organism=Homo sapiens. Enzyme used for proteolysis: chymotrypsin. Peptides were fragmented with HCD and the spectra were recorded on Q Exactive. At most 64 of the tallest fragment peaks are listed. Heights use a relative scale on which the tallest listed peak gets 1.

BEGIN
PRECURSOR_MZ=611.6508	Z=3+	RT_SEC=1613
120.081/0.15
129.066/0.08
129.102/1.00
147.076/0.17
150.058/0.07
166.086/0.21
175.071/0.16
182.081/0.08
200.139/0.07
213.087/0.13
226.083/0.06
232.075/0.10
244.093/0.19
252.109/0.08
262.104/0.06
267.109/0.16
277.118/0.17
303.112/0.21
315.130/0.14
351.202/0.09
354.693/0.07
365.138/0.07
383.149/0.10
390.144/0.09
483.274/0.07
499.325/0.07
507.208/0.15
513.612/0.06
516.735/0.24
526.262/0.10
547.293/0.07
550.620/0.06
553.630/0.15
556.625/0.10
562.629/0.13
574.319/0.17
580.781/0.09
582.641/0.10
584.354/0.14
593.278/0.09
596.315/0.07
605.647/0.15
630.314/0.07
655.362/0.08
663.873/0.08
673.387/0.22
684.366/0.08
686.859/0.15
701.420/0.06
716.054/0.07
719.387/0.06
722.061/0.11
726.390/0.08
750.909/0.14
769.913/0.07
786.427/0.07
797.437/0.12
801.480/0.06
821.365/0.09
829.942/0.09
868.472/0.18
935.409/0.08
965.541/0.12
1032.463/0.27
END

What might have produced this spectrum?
{"SSSAKIVKPNGEKPDEF": "very high"}

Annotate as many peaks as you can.
y9 at 1032.463, y9++ at 516.735, b7 at 673.387, y1 at 166.086, b3-H2O at 244.093, a2 at 147.076, b6 at 574.319, y2-H2O at 277.118, b2 at 175.071, y15+++ at 553.630, Imm-F at 120.081, prec-H2O+++ at 605.647, y4 at 507.208, y12++ at 686.859, b4-H2O at 315.130, y13++ at 750.909, internal-PD at 213.087, internal-PNGEK at 526.262, y16+++ at 582.641, y10++ at 580.781, y7 at 821.365, y15++ at 829.942, y8 at 935.409, b13++ at 663.873, b13-NH3++ at 655.362, b15++ at 769.913, internal-AK at 200.139, y11++ at 630.314, y14++ at 786.427, b8 at 801.480, b3 at 262.104